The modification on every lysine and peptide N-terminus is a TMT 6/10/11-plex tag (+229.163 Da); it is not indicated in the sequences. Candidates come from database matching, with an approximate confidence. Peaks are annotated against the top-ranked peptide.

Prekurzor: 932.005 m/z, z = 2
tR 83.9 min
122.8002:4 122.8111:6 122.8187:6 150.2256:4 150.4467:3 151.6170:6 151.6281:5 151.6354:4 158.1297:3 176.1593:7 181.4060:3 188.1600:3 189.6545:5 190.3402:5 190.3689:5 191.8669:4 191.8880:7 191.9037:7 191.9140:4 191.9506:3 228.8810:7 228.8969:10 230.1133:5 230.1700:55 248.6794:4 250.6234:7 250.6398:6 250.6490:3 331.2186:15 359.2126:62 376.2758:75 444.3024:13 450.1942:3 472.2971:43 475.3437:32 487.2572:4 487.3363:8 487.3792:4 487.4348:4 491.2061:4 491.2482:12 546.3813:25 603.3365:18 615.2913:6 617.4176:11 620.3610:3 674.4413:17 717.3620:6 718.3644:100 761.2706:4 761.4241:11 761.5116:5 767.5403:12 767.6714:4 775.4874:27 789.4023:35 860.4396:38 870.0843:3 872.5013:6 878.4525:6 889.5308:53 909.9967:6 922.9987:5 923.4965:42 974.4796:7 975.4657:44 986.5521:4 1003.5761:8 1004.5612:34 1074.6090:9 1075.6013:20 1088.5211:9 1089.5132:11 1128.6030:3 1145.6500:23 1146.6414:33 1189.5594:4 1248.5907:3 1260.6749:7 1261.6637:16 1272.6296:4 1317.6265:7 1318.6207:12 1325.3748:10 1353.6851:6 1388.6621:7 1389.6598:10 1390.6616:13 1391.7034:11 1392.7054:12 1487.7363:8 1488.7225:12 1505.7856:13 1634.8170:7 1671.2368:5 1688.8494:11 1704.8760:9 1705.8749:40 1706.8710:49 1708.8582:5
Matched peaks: 376.28 = y1 +K, 475.34 = y2 +V, 546.38 = y3 +A, 617.42 = y4 +A, 674.44 = y5 +G, 775.49 = y6 +T, 889.53 = y7 +N, 1003.58 = y8 +N, 1074.61 = y9 +A, 1145.65 = y10 +A, 1260.67 = y11 +D, 1391.70 = y12 +M, 359.21 = b1 +E, 472.30 = b2 +I, 603.34 = b3 +M, 718.36 = b4 +D, 789.40 = b5 +A, 860.44 = b6 +A, 974.48 = b7 +N, 1088.52 = b8 +N, 1317.63 = b11 +TGA, 1388.66 = b12 +A, 1487.74 = b13 +V, 872.50 = y7-NH3, 986.55 = y8-NH3, 331.22 = a1, 444.30 = a2, 923.00 = prec-H2O 2+, 923.50 = prec-NH3 2+, 230.11 = int. TGA, 230.17 = whole tag, 1318.62 = b11 isotope, 1389.66 = b12 isotope, 1390.66 = b12 2nd isotope, 1392.71 = y12 isotope
What it could be:
1) EIMDAANNTGAAVK (0.99)
Calculated monoisotopic mass: 1861.9973 Da
Cleavages seen: 13 of 13
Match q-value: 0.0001
Protein: Small ribosomal subunit protein uS7 (rpsG, A0A0E3CQ75)
Location: 123-136
Observed mass: 1861.995 Da
Order not shown by the fragments: none

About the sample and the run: The origin of the sample is Lacticaseibacillus rhamnosus. Conditions of this sample: strain: BS-Pro-8 (KCTC 15876BP); material: bacterial vesicles (extracellular vesicles and cell-derived vesicles, pooled); method: TMT 6-plex, nano-LC C18, Orbitrap Exploris 480; tmt channels: extracellular vesicles and cell-derived vesicles. Protease used: trypsin. Fragmentation method: HCD.